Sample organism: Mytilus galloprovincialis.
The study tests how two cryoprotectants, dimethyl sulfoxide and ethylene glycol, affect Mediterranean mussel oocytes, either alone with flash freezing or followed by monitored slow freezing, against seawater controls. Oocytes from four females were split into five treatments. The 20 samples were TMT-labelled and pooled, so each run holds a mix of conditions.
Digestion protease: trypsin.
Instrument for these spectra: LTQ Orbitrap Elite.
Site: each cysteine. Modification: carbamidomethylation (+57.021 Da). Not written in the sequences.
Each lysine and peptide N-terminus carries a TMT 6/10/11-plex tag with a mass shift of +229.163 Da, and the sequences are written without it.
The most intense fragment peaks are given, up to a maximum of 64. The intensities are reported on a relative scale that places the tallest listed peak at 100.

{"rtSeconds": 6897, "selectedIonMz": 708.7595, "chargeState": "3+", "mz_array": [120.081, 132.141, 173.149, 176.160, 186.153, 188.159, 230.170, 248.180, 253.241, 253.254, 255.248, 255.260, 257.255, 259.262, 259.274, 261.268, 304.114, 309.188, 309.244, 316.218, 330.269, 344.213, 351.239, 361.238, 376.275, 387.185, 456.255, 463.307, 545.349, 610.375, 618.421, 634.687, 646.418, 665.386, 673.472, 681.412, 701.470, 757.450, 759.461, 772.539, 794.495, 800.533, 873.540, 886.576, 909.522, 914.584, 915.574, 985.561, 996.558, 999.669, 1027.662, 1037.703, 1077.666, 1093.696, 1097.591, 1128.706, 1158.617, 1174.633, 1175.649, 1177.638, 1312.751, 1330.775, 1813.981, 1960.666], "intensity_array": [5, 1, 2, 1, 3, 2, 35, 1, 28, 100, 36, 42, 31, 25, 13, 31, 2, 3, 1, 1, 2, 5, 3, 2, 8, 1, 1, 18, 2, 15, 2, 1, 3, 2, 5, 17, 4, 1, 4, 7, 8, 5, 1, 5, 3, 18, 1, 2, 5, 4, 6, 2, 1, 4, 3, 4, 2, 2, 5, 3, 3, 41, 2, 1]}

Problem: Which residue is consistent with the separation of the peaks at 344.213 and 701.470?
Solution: The gap equals 357.257 and corresponds to lysine (K) with a TMT 6/10/11-plex tag, which has a residue mass of 357.258.

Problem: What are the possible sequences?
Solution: NKVNLTSDIAFSK (prob. 99%)

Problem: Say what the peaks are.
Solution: {"376.275": "y1", "463.307": "y2", "610.375": "y3", "681.412": "y4", "794.495": "y5", "909.522": "y6", "996.558": "y7", "1097.591": "y8", "344.213": "b1", "701.470": "b2", "351.239": "b2^2+", "800.533": "b3", "914.584": "b4", "1027.662": "b5", "1128.706": "b6", "1330.775": "b8", "1312.751": "b8-H2O", "316.218": "a1", "673.472": "a2", "772.539": "a3", "999.669": "a5", "304.114": "int(TSD)", "387.185": "int(SDIA)", "120.081": "immonium F", "230.170": "intact tag"}